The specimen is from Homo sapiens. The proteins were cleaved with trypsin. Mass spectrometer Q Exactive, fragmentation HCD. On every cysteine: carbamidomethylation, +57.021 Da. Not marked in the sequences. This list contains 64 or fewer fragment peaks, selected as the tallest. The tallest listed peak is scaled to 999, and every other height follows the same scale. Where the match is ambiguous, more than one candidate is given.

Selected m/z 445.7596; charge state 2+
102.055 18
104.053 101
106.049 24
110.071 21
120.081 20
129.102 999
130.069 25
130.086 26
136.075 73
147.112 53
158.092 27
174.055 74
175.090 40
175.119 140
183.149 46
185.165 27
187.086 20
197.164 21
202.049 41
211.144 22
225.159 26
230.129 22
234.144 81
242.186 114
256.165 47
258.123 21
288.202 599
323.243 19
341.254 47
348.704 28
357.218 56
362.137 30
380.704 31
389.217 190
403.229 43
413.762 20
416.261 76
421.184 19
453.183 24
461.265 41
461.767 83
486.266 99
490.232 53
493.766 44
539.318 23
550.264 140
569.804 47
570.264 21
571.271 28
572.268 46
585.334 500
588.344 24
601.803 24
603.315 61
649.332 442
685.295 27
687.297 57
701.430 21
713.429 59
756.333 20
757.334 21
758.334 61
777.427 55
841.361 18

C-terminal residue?
Arginine, written R.

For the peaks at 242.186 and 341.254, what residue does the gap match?
That is a gap of 99.068, so it matches valine (V) (residue mass 99.068).

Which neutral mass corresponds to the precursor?
(m/z − 1.00728) × 2 = 889.505 Da.

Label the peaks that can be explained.
175.119 y(1), 288.202 y(2), 403.229 y(3), 550.264 y(4), 649.332 y(5), 777.427 y(6), 389.217 y(6)(2+), 242.186 b(2), 341.254 b(3), 603.315 b(5), 158.092 y(1)-17, 486.266 y(4)-64, 585.334 y(5)-64, 713.429 y(6)-64, 357.218 y(6)-64(2+), 380.704 y(6)-17(2+), 225.159 b(2)-17, 323.243 b(3)-18, 539.318 b(5)-64, 413.762 prec-64(2+), 362.137 int. VM(ox)D, 490.232 int. KVM(ox)D, 104.053 immonium M

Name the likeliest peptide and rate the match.
LKVM(ox)DLR
Conf.: firm, 99%
Other contenders: -

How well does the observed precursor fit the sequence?
Referenced to the computed m/z of 445.7600, the error is -1.0 ppm.

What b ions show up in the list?
b2, b3 and b5.

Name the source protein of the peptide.
Troponin I, slow skeletal muscle (TNNI1, P19237), residues 99 to 105.